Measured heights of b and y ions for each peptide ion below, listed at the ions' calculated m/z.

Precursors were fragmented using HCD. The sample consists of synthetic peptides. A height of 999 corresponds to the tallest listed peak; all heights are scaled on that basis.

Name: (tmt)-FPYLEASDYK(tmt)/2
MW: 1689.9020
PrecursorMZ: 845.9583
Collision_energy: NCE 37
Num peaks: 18
376.2757 330 y1
377.2386 979 b1
474.2914 90 b2
539.3391 999 y2
637.3547 230 b3
654.3660 140 y3
657.8426 20 y9²⁺
741.3980 270 y4
750.4388 140 b4
812.4351 320 y5
879.4814 200 b5
941.4777 260 y6
950.5185 70 b6
1037.5505 40 b7
1054.5618 190 y7
1152.5775 180 b8
1217.6251 90 y8
1314.6779 529 y9

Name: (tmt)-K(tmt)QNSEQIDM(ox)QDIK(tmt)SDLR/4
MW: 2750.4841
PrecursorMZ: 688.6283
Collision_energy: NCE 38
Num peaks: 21
175.1190 140 y1
288.2030 999 y2
294.2177 40 b1²⁺
358.2470 20 b2²⁺
403.2299 10 y3
415.2684 60 b3²⁺
424.2636 10 y5²⁺
458.7845 50 b4²⁺
480.8056 130 y6²⁺
490.2620 20 y4
523.3057 140 b5²⁺
538.3191 10 y7²⁺
587.3350 220 b6²⁺
587.4281 20 b1
602.3484 20 y8²⁺
643.8771 150 b7²⁺
675.8661 20 y9²⁺
701.3906 230 b8²⁺
822.1034 20 b15³⁺
1045.6042 10 b5
1173.6628 10 b6

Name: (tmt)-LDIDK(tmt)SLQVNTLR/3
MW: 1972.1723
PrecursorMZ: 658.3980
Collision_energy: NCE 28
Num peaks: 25
175.1190 490 y1
288.2030 60 y2
343.2543 140 b1
389.2507 30 y3
458.2812 440 b2
503.2936 60 y4
522.3287 140 b5²⁺
565.8447 200 b6²⁺
571.3653 60 b3
602.3621 80 y5
622.3867 290 b7²⁺
644.4009 999 y9²⁺
686.3922 949 b4
701.9144 90 y10²⁺
730.4206 100 y6
735.9503 240 b9²⁺
758.4564 500 y11²⁺
792.9717 290 b10²⁺
815.9699 260 y12²⁺
843.5047 290 y7
900.0376 280 b12²⁺
930.5367 110 y8
1130.6821 70 b6
1287.7946 10 y9
1402.8215 10 y10

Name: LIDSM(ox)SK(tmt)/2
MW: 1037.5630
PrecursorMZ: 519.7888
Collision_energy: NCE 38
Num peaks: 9
227.1754 323 b2
342.2024 141 b3
349.1912 71 y4²⁺
376.2757 414 y1
406.7047 40 y5²⁺
463.3078 999 y2
610.3431 182 y3
697.3752 293 y4
812.4022 696 y5

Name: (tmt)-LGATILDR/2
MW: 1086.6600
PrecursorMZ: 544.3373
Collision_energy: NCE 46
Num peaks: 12
175.1190 999 y1
290.1459 70 y2
343.2543 130 b1
400.2757 150 b2
403.2299 50 y3
471.3128 320 b3
516.3140 40 y4
572.3605 470 b4
617.3617 20 y5
685.4446 80 b5
688.3988 20 y6
745.4203 80 y7

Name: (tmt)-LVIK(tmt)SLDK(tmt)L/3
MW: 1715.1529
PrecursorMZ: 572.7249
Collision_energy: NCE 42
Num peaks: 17
132.1019 110 y1
343.2543 869 b1
442.3227 639 b2
456.8360 200 b4²⁺
489.3598 999 y2
500.3520 190 b5²⁺
555.4067 300 b3
556.8940 120 b6²⁺
581.3840 270 y6²⁺
604.3867 220 y3
614.4075 819 b7²⁺
637.9260 280 y7²⁺
687.4603 559 y8²⁺
717.4708 120 y4
804.5028 350 y5
1161.7607 60 y6
1227.8077 40 b7

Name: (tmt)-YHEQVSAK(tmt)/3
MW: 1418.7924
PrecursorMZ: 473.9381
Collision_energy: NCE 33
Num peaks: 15
265.6499 120 b2²⁺
267.6761 20 y3²⁺
330.1712 240 b3²⁺
376.2757 290 y1
393.2336 90 b1
394.2004 999 b4²⁺
443.7346 120 b5²⁺
447.3128 270 y2
487.2507 50 b6²⁺
530.2924 270 b2
534.3448 909 y3
633.4133 270 y4
659.3350 250 b3
761.4719 40 y5
787.3936 70 b4